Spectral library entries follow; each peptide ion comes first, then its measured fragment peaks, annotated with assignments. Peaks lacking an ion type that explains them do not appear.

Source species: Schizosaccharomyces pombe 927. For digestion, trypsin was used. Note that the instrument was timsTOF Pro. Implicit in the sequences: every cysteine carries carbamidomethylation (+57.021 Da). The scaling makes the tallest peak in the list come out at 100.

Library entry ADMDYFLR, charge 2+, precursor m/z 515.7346
[271.178, 4] y2-17
[415.132, 5] b4-18
[435.268, 26] y3
[557.205, 4] int. MDYF
[598.335, 100] y4
[713.364, 88] y5
[844.400, 64] y6
[941.408, 3] y7-18
[959.427, 35] y7
ID confidence: near certain, 99%

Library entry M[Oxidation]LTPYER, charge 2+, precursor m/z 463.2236
[261.127, 5] b2
[287.136, 23] y2-17
[362.173, 6] b3
[450.200, 4] y3-17
[454.216, 5] p-18^2
[547.254, 17] y4-17
[564.277, 100] y4
[647.317, 7] y5-18
[665.328, 67] y5
[760.392, 8] y6-18
[778.409, 15] y6
ID confidence: very likely, 90%

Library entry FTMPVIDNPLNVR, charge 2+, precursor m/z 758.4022
[221.127, 3] a2
[310.212, 3] int. PVI
[328.171, 3] int. MPV
[362.152, 4] b3-18
[425.236, 4] int. PVID
[484.288, 3] y4-17
[511.288, 2] y9-18^2
[581.337, 4] y5-17
[598.366, 9] y5
[634.345, 12] y11^2
[712.412, 32] y6
[827.435, 30] y7
[940.519, 33] y8
[1039.594, 9] y9
[1136.640, 100] y10
[1267.683, 4] y11
ID confidence: near certain, 99%

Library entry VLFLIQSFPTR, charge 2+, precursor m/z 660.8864
[213.160, 20] b2
[355.233, 19] int. LIQ
[373.220, 18] y3
[415.728, 14] y7-18^2
[473.311, 5] b4
[520.285, 30] y4
[586.404, 9] b5
[607.320, 83] y5
[735.381, 100] y6
[848.466, 55] y7
[961.546, 30] y8
[1108.611, 5] y9
ID confidence: near certain, 99%

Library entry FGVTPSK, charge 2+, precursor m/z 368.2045
[234.149, 28] y2
[313.190, 40] y3-18
[331.202, 100] y3
[432.243, 28] y4
[502.277, 17] b5
[531.317, 19] y5
[570.334, 13] y6-18
[588.330, 23] y6
ID confidence: near certain, 98%